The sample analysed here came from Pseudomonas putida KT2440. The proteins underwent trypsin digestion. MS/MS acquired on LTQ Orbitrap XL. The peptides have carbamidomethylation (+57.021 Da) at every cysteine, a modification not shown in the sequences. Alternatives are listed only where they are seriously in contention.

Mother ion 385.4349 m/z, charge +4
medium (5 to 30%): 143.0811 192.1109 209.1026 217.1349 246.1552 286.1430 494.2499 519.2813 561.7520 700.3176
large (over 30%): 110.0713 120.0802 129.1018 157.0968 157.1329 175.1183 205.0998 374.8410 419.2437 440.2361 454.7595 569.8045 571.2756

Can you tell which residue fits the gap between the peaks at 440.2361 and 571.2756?
Gap 131.0395: methionine (M), residue mass 131.0405.

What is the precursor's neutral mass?
1537.710 Da, found by subtracting 1.00728 from the m/z and multiplying the difference by 4.

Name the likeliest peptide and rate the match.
{"TMLAHGDLEMGHAR": "99%"}

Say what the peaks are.
440.2361 = y4, 110.0713 = immonium H, 175.1183 = y1, 571.2756 = y5, 374.8410 = y10^3, 205.0998 = a2, 246.1552 = y2, 192.1109 = y3^2, 700.3176 = y6, 209.1026 = internal AH, 561.7520 = y10^2, 286.1430 = y5^2

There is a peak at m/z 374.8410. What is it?
It is y10^3 at m/z 374.8410: the last 10 residues (HGDLEMGHAR), charge 3+.

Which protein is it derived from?
Probable chromosome-partitioning protein ParB (parB, P0A151), residues 181 to 194.